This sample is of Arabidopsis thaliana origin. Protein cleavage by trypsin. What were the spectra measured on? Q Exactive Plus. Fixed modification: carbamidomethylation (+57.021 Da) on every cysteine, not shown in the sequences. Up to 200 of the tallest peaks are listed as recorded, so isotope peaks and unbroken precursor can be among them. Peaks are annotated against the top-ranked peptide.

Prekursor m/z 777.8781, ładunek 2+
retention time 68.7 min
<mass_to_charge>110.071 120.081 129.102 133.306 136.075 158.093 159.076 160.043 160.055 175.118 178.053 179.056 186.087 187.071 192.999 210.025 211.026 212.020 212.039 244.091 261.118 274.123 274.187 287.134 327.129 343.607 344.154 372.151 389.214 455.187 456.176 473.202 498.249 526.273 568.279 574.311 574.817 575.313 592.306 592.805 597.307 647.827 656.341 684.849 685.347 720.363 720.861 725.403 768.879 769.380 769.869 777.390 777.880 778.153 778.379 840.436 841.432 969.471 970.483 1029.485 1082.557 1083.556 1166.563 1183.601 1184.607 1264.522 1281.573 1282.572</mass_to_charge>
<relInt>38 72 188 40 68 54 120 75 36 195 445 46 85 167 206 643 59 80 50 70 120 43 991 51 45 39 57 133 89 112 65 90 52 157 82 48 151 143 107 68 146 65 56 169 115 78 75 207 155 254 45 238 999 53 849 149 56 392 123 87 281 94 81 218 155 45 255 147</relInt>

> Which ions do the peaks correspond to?
y1 (175.118), y2 (274.187), y3 (389.214), y4 (526.273), y5 (597.307), y6 (725.403), y7 (840.436), y8 (969.471), y9 (1082.557), y10 (1183.601), y10^2 (592.306), y11^2 (656.341), y12^2 (684.849), y13^2 (720.363), b2 (187.071), b3 (244.091), b4 (372.151), b5 (473.202), b10 (1029.485), b12 (1281.573), y1-17 (158.093), y11-17^2 (647.827), b5-18 (455.187), b5-17 (456.176), b6-18 (568.279), a2 (159.076), a4 (344.154), prec-18^2 (768.879), prec^2 (777.880), internal GQ (186.087), internal GQT (287.134), immonium H (110.071), y10^2 13C (592.805), y12^2 13C (685.347), y13^2 13C (720.861), prec-18^2 13C (769.380), prec^2 13C (778.379), y7 13C (841.432), y8 13C (970.483), y9 13C (1083.556), y10 13C (1184.607), b12 13C (1282.572)

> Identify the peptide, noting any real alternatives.
1) DAGQTIEDKAHDVR: high, 99%